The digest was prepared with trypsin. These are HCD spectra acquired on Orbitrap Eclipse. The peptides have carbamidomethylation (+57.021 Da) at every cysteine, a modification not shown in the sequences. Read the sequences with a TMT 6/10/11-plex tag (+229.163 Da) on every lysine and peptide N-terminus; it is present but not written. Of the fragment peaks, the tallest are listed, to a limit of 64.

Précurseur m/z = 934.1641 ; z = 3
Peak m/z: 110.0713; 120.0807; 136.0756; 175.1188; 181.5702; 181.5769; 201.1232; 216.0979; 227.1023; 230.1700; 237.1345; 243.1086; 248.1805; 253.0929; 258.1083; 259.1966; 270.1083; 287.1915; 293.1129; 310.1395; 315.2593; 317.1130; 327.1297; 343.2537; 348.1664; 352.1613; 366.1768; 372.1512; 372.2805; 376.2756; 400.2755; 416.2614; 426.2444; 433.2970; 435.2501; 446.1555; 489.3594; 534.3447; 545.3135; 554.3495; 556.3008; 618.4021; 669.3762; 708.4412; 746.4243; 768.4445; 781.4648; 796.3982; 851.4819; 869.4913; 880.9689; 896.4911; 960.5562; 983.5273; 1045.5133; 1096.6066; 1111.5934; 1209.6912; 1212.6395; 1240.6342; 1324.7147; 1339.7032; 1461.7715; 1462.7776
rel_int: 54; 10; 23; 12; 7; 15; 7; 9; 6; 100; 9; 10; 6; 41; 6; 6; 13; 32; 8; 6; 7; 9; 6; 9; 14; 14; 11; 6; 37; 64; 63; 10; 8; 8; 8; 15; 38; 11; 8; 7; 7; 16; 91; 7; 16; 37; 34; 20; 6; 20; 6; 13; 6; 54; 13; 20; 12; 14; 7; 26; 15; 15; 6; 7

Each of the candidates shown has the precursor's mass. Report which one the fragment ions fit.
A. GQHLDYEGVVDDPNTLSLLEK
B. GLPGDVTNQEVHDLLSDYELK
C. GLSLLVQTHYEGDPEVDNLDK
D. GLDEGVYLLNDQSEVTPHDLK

Chosen: B (GLPGDVTNQEVHDLLSDYELK).

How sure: 99%
Peak annotations: 376.2756 [y1] | 489.3594 [y2] | 618.4021 [y3] | 781.4648 [y4] | 896.4911 [y5] | 1096.6066 [y7] | 1209.6912 [y8] | 1324.7147 [y9] | 1461.7715 [y10] | 287.1915 [b1] | 400.2755 [b2] | 554.3495 [b4] | 669.3762 [b5] | 768.4445 [b6] | 869.4913 [b7] | 983.5273 [b8] | 1111.5934 [b9] | 1240.6342 [b10] | 1339.7032 [b11] | 796.3982 [b13++] | 851.4819 [b7-H2O] | 259.1966 [a1] | 372.2805 [a2] | 1212.6395 [a10] | 201.1232 [internal VT] | 216.0979 [internal TN] | 237.1345 [internal VH] | 243.1086 [internal NQ] | 253.0929 [internal HD] | 258.1083 [internal QE] | 270.1083 [internal PGD] | 293.1129 [internal YE] | 348.1664 [internal EVH-H2O] | 352.1613 [internal VHD] | 366.1768 [internal EVH] | 372.1512 [internal NQE] | 110.0713 [imm. H] | 136.0756 [imm. Y] | 230.1700 [tag ion] | 1462.7776 [y10 isotope]